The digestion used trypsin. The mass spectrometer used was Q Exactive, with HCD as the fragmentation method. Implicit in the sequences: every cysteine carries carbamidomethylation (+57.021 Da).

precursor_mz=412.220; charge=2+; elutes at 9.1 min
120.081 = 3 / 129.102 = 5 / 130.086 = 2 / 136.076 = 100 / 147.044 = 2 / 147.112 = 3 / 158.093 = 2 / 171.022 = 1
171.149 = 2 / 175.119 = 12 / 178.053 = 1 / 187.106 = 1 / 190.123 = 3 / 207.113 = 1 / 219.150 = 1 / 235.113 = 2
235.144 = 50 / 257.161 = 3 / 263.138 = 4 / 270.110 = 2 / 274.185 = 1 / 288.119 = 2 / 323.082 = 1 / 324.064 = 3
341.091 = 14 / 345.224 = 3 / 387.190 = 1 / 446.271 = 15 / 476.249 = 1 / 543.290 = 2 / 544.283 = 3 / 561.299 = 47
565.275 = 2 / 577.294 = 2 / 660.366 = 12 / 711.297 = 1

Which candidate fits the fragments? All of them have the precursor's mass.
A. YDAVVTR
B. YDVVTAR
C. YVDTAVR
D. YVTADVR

C, peptide YVDTAVR. A count of matched b and y ions gives 2 for A, 3 for B, 7 for C and 5 for D.

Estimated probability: 0.99
Fragment annotation:
136.076: Y immonium
158.093: y1-NH3
175.119: y1
235.144: a2
257.161: y2-NH3
263.138: b2
270.110: int(DTA-H2O)
274.185: y2
288.119: int(DTA)
345.224: y3
446.271: y4
543.290: y5-H2O
561.299: y5
660.366: y6